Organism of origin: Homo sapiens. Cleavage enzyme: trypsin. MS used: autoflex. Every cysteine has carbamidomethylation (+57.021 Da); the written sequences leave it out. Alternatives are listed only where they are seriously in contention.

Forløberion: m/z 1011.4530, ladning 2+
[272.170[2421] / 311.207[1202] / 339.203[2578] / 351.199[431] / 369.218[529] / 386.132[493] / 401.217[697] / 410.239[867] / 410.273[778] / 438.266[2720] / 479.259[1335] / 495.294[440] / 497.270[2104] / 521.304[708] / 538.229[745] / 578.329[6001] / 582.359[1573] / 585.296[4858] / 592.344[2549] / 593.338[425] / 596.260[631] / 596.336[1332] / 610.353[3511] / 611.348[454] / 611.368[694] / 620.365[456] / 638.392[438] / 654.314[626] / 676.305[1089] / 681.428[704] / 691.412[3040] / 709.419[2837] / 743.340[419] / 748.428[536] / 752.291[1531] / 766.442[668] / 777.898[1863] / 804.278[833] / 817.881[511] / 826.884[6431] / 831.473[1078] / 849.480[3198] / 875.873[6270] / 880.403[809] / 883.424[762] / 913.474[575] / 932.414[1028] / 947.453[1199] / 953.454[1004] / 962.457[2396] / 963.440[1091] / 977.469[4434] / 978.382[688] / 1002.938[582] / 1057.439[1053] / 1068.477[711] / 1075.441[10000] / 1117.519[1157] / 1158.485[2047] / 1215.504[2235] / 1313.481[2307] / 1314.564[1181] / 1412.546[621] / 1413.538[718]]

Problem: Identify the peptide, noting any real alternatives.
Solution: ASLPAGLVGT[+79.9663]PPES[+79.9663]PSEPR [98%]

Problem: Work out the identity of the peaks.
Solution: {"y2": 272.170, "y3": 401.217, "y5": 585.296, "y6": 752.291, "y8": 978.382, "y9": 1075.441, "y9²⁺": 538.229, "y11": 1313.481, "y12": 1412.546, "y16²⁺": 875.873, "y17²⁺": 932.414, "b6": 497.270, "b7": 610.353, "b8": 709.419, "b9": 766.442, "b10": 947.453, "y6-H3PO4": 654.314, "y8-H3PO4": 880.403, "y9-H3PO4": 977.469, "y9-H2O": 1057.439, "y10-H3PO4": 1158.485, "y11-H3PO4": 1215.504, "y12-H3PO4": 1314.564, "y16-H3PO4²⁺": 826.884, "y17-H3PO4²⁺": 883.424, "b4-H2O": 351.199, "b6-H2O": 479.259, "b7-H2O": 592.344, "b8-H2O": 691.412, "b9-H2O": 748.428, "b10-H3PO4": 849.480, "a7": 582.359, "a8": 681.428, "precursor-H3PO4²⁺": 962.457, "precursor-NH3²⁺": 1002.938, "internal LPAG": 339.203, "internal PAGLV": 438.266, "internal PAGLVG": 495.294, "y12 isotope": 1413.538}

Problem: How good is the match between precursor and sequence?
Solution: Calculated m/z: 1011.4527; error: +0.3 ppm.

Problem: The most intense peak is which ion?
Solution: You are looking at y9 at m/z 1075.441, which corresponds to the last 9 residues (PPESPSEPR), charge 1+.

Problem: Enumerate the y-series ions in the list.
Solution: y2, y3, y5, y6, y8, y9, y11, y12, y16 and y17.

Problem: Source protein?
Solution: Paralemmin-3 (PALM3, A6NDB9), residues 142 to 160.